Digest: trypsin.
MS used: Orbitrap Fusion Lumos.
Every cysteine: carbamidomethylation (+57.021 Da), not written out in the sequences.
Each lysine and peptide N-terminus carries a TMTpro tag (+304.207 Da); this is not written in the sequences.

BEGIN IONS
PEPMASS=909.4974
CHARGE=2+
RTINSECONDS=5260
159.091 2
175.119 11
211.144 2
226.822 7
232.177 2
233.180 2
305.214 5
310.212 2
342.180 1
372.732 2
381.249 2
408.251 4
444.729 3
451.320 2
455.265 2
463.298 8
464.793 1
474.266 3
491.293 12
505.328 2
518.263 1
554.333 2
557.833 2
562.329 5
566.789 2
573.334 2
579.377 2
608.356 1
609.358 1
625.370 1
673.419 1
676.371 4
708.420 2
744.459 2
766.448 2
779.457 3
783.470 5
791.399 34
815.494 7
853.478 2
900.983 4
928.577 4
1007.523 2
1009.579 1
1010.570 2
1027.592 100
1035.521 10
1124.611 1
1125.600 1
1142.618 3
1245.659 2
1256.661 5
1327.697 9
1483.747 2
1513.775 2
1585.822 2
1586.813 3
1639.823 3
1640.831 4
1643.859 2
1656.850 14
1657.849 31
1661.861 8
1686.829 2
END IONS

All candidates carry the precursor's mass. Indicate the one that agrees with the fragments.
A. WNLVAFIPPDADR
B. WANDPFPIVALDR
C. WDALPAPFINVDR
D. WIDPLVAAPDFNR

Select B (WANDPFPIVALDR).

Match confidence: confident
Assigned peaks:
y1: 175.119
y4: 474.266
y5: 573.334
y7: 783.470
y9: 1027.592
y10: 1142.618
y11: 1256.661
y12: 1327.697
b1: 491.293
b2: 562.329
b3: 676.371
b4: 791.399
b6: 1035.521
b8: 1245.659
b12: 1643.859
y7-NH3: 766.448
y9-H2O: 1009.579
y9-NH3: 1010.570
y10-H2O: 1124.611
y10-NH3: 1125.600
a1: 463.298
a6: 1007.523
prec-NH3²⁺: 900.983
internal PI: 211.144
internal PIV: 310.212
internal PFP: 342.180
internal PIVA: 381.249
internal PFPI: 455.265
internal PFPIV: 554.333
internal PIVALD: 609.358
internal PFPIVA: 625.370
Imm-W: 159.091
whole tag: 305.214